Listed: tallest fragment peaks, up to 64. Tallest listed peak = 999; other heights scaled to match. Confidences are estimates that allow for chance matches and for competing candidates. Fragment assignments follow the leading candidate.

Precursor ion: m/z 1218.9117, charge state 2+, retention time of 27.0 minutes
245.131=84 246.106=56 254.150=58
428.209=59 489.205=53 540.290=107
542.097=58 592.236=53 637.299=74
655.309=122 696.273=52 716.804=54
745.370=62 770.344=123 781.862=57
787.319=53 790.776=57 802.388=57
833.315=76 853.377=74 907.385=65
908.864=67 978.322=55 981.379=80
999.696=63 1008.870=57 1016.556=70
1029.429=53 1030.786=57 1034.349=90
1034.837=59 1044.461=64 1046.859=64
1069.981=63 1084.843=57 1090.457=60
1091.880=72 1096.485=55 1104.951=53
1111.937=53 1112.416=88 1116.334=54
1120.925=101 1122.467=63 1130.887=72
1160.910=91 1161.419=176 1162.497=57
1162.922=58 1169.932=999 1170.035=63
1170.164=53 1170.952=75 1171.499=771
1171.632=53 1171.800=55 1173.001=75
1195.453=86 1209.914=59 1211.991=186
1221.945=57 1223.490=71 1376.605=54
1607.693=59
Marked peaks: b3-H2O (254.150), y4 (540.290), y5-H2O (637.299), y5 (655.309), y6 (770.344), y7-H3PO4 (853.377), y17-H3PO4^2+ (1034.349), y18-H2O^2+ (1130.887), prec-H3PO4^2+ (1169.932), prec-H2O^2+ (1209.914)
Leading candidate: GTLDEEDEEADS[Phospho]DT[Phospho]DDIDHR - good
PTMs: phosphorylation on S12 and phosphorylation on T14 | Elemental formula: C88H135N25O52P2 | Calculated monoisotopic mass: 2435.8163 Da | Precursor mass error: -3.1 ppm | Matched intensity: 29% | Backbone bonds with an ion: 3 of 19 | From protein: GPN-loop GTPase 1 (GPN1, Q9HCN4) | Residues: 327-346

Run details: Sample origin: Homo sapiens. Proteins were subjected to digestion with trypsin. Spectra were acquired on autoflex.